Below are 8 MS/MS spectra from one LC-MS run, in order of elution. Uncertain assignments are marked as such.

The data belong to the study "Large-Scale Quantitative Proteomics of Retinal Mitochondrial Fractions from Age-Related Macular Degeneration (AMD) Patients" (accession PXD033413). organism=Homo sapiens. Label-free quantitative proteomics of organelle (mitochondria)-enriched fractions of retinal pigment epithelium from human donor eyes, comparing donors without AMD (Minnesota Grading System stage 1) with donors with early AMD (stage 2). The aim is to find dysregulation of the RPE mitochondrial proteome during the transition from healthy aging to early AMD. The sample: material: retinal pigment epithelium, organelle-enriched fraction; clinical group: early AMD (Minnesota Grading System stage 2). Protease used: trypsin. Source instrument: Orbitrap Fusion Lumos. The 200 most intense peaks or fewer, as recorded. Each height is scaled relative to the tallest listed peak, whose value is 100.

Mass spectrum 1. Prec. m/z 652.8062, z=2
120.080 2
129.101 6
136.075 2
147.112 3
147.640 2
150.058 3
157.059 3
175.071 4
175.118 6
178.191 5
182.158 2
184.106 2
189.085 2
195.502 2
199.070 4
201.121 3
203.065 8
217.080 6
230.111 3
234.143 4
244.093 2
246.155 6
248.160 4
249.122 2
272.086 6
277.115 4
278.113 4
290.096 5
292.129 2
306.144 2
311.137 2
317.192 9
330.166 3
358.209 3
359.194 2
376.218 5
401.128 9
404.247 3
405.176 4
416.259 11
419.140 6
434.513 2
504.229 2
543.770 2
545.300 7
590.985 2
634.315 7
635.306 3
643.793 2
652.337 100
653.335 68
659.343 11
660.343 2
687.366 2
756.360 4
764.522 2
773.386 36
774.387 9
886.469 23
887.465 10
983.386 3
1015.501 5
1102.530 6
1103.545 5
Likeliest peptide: no reliable match

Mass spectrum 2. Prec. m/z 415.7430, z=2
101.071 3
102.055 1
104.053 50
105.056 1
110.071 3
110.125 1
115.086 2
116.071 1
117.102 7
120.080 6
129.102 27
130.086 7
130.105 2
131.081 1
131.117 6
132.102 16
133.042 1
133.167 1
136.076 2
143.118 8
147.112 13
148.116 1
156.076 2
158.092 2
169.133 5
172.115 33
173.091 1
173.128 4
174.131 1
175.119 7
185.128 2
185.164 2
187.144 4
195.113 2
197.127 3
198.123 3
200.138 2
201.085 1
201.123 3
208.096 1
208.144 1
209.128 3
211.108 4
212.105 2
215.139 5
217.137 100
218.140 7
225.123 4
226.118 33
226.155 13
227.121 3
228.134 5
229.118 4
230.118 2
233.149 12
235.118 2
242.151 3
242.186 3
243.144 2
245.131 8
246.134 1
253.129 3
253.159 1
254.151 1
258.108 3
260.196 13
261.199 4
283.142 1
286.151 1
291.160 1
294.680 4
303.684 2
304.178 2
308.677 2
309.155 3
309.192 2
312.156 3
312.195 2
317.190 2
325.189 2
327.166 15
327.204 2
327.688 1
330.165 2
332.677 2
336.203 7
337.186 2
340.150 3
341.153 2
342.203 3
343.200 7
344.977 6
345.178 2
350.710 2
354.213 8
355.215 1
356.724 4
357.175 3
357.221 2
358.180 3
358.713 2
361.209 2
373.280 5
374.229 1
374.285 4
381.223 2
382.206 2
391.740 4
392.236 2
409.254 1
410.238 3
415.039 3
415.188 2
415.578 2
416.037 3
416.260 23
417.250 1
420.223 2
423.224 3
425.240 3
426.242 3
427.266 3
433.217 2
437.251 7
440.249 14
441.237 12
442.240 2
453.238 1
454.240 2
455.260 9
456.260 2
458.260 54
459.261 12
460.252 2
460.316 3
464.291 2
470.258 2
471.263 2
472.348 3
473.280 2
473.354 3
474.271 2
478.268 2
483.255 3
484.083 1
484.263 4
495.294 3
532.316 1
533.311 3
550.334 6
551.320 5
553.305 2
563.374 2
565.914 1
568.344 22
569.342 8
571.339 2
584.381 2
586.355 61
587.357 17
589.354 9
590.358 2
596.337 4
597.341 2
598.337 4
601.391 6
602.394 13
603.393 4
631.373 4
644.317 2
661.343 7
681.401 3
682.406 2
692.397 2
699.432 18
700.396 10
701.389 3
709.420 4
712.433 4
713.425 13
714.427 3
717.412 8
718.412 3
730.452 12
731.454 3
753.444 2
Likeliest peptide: MIKPQTL
Estimated probability: 99%
Fragment annotation: {"132.102": "y1", "233.149": "y2", "361.209": "y3", "458.260": "y4", "586.355": "y5", "699.432": "y6", "245.131": "b2", "598.337": "b5", "215.139": "y2-H2O", "343.200": "y3-H2O", "440.249": "y4-H2O", "441.237": "y4-NH3", "568.344": "y5-H2O", "291.160": "b5-NH3^2", "217.137": "a2", "198.123": "int PQ-CO", "226.118": "int PQ", "226.155": "int KP", "242.186": "int IK", "309.155": "int PQT-H2O", "327.166": "int PQT", "354.213": "int KPQ", "455.260": "int KPQT", "101.071": "Imm-Q", "104.053": "Imm-M", "105.056": "Imm-M iso1", "218.140": "a2 iso1", "227.121": "int PQ iso1", "246.134": "b2 iso1", "355.215": "int KPQ iso1", "442.240": "y4-NH3 iso1", "456.260": "int KPQT iso1", "459.261": "y4 iso1", "569.342": "y5-H2O iso1", "587.357": "y5 iso1"}

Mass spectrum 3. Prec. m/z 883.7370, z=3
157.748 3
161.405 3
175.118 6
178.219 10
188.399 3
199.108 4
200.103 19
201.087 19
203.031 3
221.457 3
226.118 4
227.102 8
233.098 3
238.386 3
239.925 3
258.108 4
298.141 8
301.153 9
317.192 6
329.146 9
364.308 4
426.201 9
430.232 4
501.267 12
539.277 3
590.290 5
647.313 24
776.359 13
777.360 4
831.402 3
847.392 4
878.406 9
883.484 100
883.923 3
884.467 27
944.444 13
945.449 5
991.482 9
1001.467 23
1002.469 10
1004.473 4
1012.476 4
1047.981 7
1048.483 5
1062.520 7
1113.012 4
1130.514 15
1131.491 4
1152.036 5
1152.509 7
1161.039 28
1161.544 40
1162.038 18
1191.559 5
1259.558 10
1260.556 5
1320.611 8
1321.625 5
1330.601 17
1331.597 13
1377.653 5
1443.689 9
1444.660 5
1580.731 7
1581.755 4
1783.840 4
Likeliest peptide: GAAEPEAQLSN[+0.9840]HLAEEGPAEGSGEAAR
Estimated probability: 75%
Alternatives: GAAEPEAQ[+0.9840]LSNHLAEEGPAEGSGEAAR, 20%
Fragment annotation, taking the likeliest candidate: {"175.118": "y1", "317.192": "y3", "590.290": "y6", "647.313": "y7", "776.359": "y8", "847.392": "y9", "944.444": "y10", "1001.467": "y11", "1130.514": "y12", "1259.558": "y13", "1330.601": "y14", "1443.689": "y15", "1580.731": "y16", "1012.476": "y20^2", "1047.981": "y21^2", "1161.039": "y23^2", "200.103": "b3", "329.146": "b4", "426.201": "b5", "1152.036": "y23-H2O^2", "1152.509": "y23-NH3^2", "301.153": "a4", "199.108": "int EP-CO", "201.087": "int AE", "226.118": "int GPA", "227.102": "int EP", "258.108": "int AEG", "298.141": "int AEP", "777.360": "y8 iso1", "945.449": "y10 iso1", "1002.469": "y11 iso1", "1048.483": "y21^2 iso1", "1161.544": "y23^2 iso1", "1162.038": "y23^2 iso2", "1260.556": "y13 iso1", "1331.597": "y14 iso1"}

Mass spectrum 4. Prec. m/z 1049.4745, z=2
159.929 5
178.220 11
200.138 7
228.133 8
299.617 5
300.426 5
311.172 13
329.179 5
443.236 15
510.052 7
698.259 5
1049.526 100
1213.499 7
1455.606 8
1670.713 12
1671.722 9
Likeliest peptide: NLTVSQNQSEEFYN[+0.9840]GPNR
Estimated probability: 85%
Alternatives: anything else, 15%
Fragment annotation: {"443.236": "y4", "1213.499": "y10", "1455.606": "y12", "1670.713": "y14", "228.133": "b2", "329.179": "b3", "311.172": "b3-H2O", "200.138": "a2", "1671.722": "y14 iso1"}

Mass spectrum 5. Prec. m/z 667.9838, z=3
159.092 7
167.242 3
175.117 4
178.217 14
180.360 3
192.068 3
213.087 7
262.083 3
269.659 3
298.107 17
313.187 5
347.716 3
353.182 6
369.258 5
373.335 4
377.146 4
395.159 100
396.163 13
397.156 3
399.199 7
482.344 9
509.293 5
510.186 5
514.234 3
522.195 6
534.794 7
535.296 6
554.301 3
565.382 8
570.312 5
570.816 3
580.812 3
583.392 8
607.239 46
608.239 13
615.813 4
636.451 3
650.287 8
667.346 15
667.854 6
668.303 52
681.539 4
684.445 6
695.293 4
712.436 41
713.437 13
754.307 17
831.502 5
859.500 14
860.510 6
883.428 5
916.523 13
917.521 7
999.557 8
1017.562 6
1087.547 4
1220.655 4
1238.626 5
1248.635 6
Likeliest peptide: RIVITEFGTC[+57.0215]AFPDPC[+47.9847]K
Estimated probability: 90%
Fragment annotation: {"298.107": "y2", "395.159": "y3", "510.186": "y4", "607.239": "y5", "754.307": "y6", "369.258": "b3", "482.344": "b4", "583.392": "b5", "712.436": "b6", "859.500": "b7", "916.523": "b8", "1017.562": "b9", "509.293": "b9^2", "1248.635": "b11", "377.146": "y3-H2O", "565.382": "b5-H2O", "347.716": "b6-H2O^2", "999.557": "b9-H2O", "615.813": "b11-H2O^2", "831.502": "a7", "213.087": "int PD", "262.083": "int TC[+57.0215]", "396.163": "y3 iso1", "608.239": "y5 iso1", "713.437": "b6 iso1", "860.510": "b7 iso1", "917.521": "b8 iso1"}

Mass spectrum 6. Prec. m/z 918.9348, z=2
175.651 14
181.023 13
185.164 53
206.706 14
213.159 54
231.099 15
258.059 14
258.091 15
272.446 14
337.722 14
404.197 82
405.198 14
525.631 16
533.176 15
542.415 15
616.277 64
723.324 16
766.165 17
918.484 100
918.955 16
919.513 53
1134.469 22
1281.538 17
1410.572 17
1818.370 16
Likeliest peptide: IVITEFGT[-18.0106]C[+57.0215]AFPDPC[+57.0215]K
Estimated probability: 35%
Alternatives: anything else, 65%
Fragment annotation: {"404.197": "y3", "616.277": "y5", "1134.469": "y10", "1281.538": "y11", "1410.572": "y12", "213.159": "b2", "185.164": "a2", "231.099": "int TE", "258.091": "int PC[+57.0215]", "405.198": "y3 iso1"}

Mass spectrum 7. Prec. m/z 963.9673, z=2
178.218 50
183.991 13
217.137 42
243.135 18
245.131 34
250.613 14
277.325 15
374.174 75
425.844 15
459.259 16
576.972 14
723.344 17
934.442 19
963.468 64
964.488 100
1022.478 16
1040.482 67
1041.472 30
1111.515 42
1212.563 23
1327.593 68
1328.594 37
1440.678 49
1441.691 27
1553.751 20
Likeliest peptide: MLEILDTAGTEQFTAMR
Estimated probability: 90%
Fragment annotation: {"1040.482": "y9", "1111.515": "y10", "1212.563": "y11", "1327.593": "y12", "1440.678": "y13", "1553.751": "y14", "245.131": "b2", "374.174": "b3", "1022.478": "y9-H2O", "217.137": "a2", "243.135": "int LE", "1328.594": "y12 iso1", "1441.691": "y13 iso1"}

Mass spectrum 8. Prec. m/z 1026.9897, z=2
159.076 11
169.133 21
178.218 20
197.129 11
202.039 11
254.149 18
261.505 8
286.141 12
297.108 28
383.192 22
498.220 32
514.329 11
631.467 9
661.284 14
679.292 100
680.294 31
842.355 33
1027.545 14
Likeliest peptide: GVEVTDNALVNVYPVGEDY
Estimated probability: 60%
Alternatives: anything else, 40%
Fragment annotation: {"297.108": "y2", "679.292": "y6", "842.355": "y7", "286.141": "b3", "661.284": "y6-H2O", "169.133": "int PV-CO", "197.129": "int PV", "254.149": "int PVG", "383.192": "int PVGE", "498.220": "int PVGED", "680.294": "y6 iso1"}